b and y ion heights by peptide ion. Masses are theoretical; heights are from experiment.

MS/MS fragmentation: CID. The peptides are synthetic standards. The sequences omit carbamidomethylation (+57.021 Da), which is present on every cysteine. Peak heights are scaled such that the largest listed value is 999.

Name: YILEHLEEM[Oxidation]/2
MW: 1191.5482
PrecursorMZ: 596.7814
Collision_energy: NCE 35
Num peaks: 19
277.155 579 b2
295.096 200 y2
385.216 20 b6++
390.239 50 b3
424.138 40 y3
449.737 40 b7++
458.708 50 y7++
514.258 30 b8++
515.250 20 y8++
519.281 50 b4
537.222 70 y4
656.340 70 b5
674.281 90 y5
769.424 170 b6
803.324 140 y6
898.467 789 b7
916.408 999 y7
1027.510 460 b8
1029.492 40 y8

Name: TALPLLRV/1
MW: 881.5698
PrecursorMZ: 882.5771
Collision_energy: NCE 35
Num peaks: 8
383.229 90 b4
387.271 40 y3
496.313 210 b5
597.408 320 y5
609.397 130 b6
710.492 100 y6
765.498 999 b7
781.529 130 y7

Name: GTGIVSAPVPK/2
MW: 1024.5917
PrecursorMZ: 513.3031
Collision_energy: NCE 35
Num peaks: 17
159.076 10 b2
216.098 20 b3
244.166 270 y2
329.182 340 b4
343.234 20 y3
349.216 30 y7++
405.758 20 y8++
428.250 330 b5
434.269 50 y9++
440.287 170 y4
586.320 80 b7
598.356 729 y6
697.424 999 y7
782.441 300 b9
810.508 20 y8
867.530 90 y9
879.493 10 b10

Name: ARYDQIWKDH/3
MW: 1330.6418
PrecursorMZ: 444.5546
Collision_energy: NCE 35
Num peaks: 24
156.077 80 y1
200.103 20 y3++
228.146 40 b2
253.622 70 b4++
271.104 150 y2
293.143 200 y4++
317.651 110 b5++
349.685 90 y5++
374.193 60 b6++
391.209 30 b3
399.199 220 y3
413.714 210 y6++
467.233 50 b7++
471.227 20 y7++
506.236 480 b4
531.280 30 b8++
552.759 150 y8++
585.278 999 y4
588.793 200 b9++
630.810 10 y9++
634.294 739 b5
698.362 100 y5
747.378 250 b6
933.458 30 b7

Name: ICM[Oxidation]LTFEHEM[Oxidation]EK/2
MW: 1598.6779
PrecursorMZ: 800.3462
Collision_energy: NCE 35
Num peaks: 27
274.122 266 b2
276.155 33 y2
421.157 300 b3
423.191 216 y3
524.733 33 b8++
533.729 33 y8++
534.241 200 b4
552.233 266 y4
589.254 50 b9++
590.271 50 y9++
635.289 117 b5
662.772 67 b10++
663.789 583 y10++
689.292 716 y5
727.293 166 b11++
743.804 966 y11++
782.358 633 b6
818.335 483 y6
911.400 133 b7
965.403 899 y7
1048.459 333 b8
1066.451 999 y8
1177.502 200 b9
1179.535 450 y9
1324.537 200 b10
1326.570 350 y10
1453.580 133 b11

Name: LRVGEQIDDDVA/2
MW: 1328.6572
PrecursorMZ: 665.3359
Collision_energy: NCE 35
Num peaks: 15
270.192 20 b2
513.764 10 b9++
534.204 30 y5
555.325 50 b5
571.278 320 b10++
608.794 20 y11++
620.812 999 b11++
647.288 80 y6
683.383 40 b6
775.347 10 y7
796.468 100 b7
911.495 30 b8
1026.521 20 b9
1060.479 30 y10
1141.548 100 b10

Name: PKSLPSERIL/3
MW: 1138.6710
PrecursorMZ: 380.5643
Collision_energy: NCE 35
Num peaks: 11
226.155 77 b2
262.166 154 b5++
305.682 77 b6++
357.711 999 y6++
401.287 154 y3
426.271 307 b4
448.253 154 b8++
504.795 538 b9++
521.816 154 y9++
530.330 461 y4
617.362 538 y5

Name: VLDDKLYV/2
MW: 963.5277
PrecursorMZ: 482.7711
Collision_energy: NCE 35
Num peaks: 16
213.160 290 b2
281.150 80 y2
286.158 10 b5++
328.187 50 b3
376.695 20 y6++
394.234 30 y3
424.232 280 b7++
433.237 110 y7++
443.214 30 b4
522.329 20 y4
571.309 20 b5
637.356 60 y5
684.393 110 b6
752.383 999 y6
847.456 330 b7
865.467 90 y7

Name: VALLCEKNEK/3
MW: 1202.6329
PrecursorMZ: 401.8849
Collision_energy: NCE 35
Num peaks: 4
171.113 90 b2
460.729 110 y7++
517.271 999 y8++
552.790 300 y9++

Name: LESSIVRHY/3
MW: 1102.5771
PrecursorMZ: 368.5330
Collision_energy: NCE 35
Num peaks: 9
182.081 30 y1
243.134 180 b2
344.200 10 y5++
387.716 20 y6++
431.233 999 y7++
461.759 40 b8++
475.241 10 y3
495.754 400 y8++
574.310 20 y4

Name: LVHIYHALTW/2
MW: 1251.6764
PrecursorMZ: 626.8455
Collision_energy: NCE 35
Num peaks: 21
205.097 150 y1
213.160 10 b2
306.145 390 y2
350.219 180 b3
382.216 40 b6++
395.698 20 y6++
417.735 130 b7++
419.229 170 y3
463.303 100 b4
474.277 170 b8++
490.266 100 y4
520.769 919 y8++
524.801 999 b9++
570.303 120 y9++
763.425 140 b6
790.388 180 y6
834.462 200 b7
903.472 140 y7
947.546 709 b8
1040.531 90 y8
1048.594 240 b9